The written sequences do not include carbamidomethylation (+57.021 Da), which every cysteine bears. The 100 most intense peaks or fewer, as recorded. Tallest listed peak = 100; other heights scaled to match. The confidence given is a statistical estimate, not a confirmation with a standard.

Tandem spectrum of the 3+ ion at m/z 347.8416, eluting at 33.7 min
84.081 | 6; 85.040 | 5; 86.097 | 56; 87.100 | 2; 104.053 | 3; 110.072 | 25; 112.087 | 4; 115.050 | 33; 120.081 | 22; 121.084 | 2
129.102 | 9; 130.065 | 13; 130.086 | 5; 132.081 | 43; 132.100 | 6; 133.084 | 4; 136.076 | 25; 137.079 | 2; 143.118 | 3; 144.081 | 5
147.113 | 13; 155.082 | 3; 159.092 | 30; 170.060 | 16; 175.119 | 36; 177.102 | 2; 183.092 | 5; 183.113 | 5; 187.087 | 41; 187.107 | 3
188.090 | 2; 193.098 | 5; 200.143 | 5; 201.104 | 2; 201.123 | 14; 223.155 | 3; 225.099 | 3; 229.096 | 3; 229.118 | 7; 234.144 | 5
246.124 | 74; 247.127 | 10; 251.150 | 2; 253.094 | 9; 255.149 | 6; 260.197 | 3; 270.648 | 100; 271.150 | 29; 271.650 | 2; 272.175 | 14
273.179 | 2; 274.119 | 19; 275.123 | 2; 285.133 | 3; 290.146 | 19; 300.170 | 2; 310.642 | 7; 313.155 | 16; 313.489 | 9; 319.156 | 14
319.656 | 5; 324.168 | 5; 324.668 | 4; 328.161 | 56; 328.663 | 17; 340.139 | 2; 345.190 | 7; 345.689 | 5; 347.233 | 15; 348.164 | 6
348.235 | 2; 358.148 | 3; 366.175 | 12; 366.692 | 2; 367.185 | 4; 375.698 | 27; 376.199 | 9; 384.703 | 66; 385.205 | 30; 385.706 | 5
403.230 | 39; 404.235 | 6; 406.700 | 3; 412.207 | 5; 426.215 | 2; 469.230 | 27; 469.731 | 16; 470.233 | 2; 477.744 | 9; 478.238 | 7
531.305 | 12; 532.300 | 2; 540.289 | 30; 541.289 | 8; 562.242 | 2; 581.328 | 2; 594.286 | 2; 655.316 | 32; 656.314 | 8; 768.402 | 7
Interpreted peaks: y1 (175.119), y2 (290.146), y3 (403.230), y4 (540.289), y4^2 (270.648), y5 (655.316), y5^2 (328.161), y6 (768.402), y6^2 (384.703), y7^2 (477.744), b2 (274.119), y5-H2O^2 (319.156), y6-H2O^2 (375.698), y7-NH3^2 (469.230), a2 (246.124), internal LD-CO (201.123), internal HL-CO (223.155), internal DH-CO (225.099), internal LD (229.118), internal HL (251.150), internal DH (253.094), internal WL-CO (272.175), internal WL (300.170), internal LDH (366.175), immonium L/I (86.097), immonium H (110.072), immonium R-NH3 (112.087), immonium W (159.092), immonium L/I M+1 (87.100), a2 M+1 (247.127), y4^2 M+1 (271.150), y4^2 M+2 (271.650), internal WL-CO M+1 (273.179), b2 M+1 (275.123), y5-H2O^2 M+1 (319.656), y5^2 M+1 (328.663), y6-H2O^2 M+1 (376.199), y6^2 M+1 (385.205), y6^2 M+2 (385.706), y3 M+1 (404.235), y7-NH3^2 M+1 (469.731), y7-NH3^2 M+2 (470.233), y4 M+1 (541.289), y5 M+1 (656.314)
Match: SWLDHLDR, 99%
Calculated monoisotopic mass: 1040.5039 Da | Matched intensity: 68% | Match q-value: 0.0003 | Species: Psylliodes chrysocephalus | Neutral mass: 1040.503 Da | Order taken from the database: none

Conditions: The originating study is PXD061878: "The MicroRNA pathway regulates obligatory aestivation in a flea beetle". The sample comes from Psylliodes chrysocephalus. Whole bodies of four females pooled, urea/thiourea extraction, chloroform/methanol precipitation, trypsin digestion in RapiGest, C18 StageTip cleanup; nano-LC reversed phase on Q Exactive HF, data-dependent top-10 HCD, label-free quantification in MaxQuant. The sample: material: whole body, adult females (pool of 4). Peptides were produced with trypsin as the protease. The experiment used HCD for fragmentation.